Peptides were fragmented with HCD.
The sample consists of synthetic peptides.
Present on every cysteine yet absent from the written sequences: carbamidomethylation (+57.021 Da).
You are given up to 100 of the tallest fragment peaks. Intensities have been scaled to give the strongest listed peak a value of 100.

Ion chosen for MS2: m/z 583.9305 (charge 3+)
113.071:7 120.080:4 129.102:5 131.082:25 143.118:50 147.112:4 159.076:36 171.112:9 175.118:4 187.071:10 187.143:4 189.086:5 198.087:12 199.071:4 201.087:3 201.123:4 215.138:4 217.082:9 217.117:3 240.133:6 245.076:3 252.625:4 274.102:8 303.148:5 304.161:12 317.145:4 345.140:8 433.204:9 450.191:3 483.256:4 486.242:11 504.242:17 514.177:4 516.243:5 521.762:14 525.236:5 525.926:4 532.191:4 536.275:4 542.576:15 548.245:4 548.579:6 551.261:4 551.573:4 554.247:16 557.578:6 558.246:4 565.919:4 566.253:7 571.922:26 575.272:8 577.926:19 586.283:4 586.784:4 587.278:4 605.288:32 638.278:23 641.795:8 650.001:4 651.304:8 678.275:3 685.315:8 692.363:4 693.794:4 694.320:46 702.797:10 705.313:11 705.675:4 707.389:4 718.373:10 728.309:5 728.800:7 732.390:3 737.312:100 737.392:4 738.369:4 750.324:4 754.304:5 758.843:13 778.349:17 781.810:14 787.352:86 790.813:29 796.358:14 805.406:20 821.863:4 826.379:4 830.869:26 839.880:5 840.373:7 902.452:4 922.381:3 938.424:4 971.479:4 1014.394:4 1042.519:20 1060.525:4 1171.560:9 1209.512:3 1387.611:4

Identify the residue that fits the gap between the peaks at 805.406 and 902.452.
That is a gap of 97.046, so it matches proline (P) (residue mass 97.053).

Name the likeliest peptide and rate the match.
ASGESEEASPSLTAEER
P(correct): 99%

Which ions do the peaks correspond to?
- y1, 175.118
- y2, 304.161
- y3, 433.204
- y4, 504.242
- y4^2+, 252.625
- y5, 605.288
- y5^2+, 303.148
- y6, 718.373
- y7, 805.406
- y8, 902.452
- y10, 1060.525
- y15^2+, 796.358
- y16^2+, 839.880
- b2, 159.076
- b4, 345.140
- y5-18, 587.278
- y9-18, 971.479
- y9-18^2+, 486.242
- y10-18, 1042.519
- y10-18^2+, 521.762
- y11-18, 1171.560
- y11-18^2+, 586.283
- y13-18^2+, 694.320
- y14-18^2+, 758.843
- y15-18^2+, 787.352
- y16-18^2+, 830.869
- b3-18, 198.087
- b11-18, 1014.394
- a2, 131.082
- a4, 317.145
- precursor-18^3+, 577.926
- GE internal, 187.071
- LT-28 internal, 187.143
- ES-28 internal, 189.086
- ES-18 internal, 199.071
- EA internal, 201.087
- SL internal, 201.123
- LT internal, 215.138
- ES internal, 217.082
- SGE internal, 274.102
- y11-18^2+ M+1, 586.784